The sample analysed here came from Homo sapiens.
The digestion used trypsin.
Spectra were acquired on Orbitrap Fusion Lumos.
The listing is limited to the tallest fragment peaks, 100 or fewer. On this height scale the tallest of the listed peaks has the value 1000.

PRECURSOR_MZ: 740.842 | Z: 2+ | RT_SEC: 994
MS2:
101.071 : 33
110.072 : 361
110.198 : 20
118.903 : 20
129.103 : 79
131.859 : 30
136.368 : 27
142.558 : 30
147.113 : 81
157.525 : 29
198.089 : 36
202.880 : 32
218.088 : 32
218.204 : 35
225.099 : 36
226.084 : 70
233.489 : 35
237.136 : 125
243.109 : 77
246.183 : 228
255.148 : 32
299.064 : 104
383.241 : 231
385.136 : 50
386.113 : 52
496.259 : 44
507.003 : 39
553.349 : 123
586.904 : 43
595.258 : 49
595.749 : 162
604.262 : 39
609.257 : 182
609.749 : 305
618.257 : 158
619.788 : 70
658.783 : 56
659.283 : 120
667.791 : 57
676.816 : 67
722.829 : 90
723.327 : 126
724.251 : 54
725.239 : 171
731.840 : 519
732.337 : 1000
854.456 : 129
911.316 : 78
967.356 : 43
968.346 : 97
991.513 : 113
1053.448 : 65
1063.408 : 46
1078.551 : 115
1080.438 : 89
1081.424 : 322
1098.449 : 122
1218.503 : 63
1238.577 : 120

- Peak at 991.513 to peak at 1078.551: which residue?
  The gap equals 87.038 and corresponds to serine (S), which has a residue mass of 87.032.

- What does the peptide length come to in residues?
  12 residues long.

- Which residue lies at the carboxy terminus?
  Lysine [K].

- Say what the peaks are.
  147.11,y1 +K
246.18,y2 +V
383.24,y3 +H
553.35,y5 +GI
854.46,y7 +DW
991.51,y8 +H
496.26,y8++
1078.55,y9 +S
1238.58,y10 +C(cam)
619.79,y10++
676.82,y11++ +N
243.11,b2 +QN
1098.45,b9
618.26,b10++ +H
667.79,b11++ +V
129.10,y1-H2O
225.10,b2-H2O
226.08,b2-NH3
386.11,b3-NH3
724.25,b6-H2O
725.24,b6-NH3
911.32,b7-NH3
967.36,b8-H2O
968.35,b8-NH3
1080.44,b9-H2O
1081.42,b9-NH3
609.26,b10-H2O++
609.75,b10-NH3++
658.78,b11-H2O++
659.28,b11-NH3++
101.07,a1
731.84,p-H2O++
732.34,p-NH3++
237.14,int(HV)
110.07,immonium H

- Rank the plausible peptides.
  1. QNC(cam)SHDWGIHVK (99%)

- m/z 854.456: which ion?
  m/z 854.456, ion y7, the last 7 residues (DWGIHVK), charge 1+.

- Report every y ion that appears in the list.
  y1, y2, y3, y5, y7, y8, y9, y10 and y11.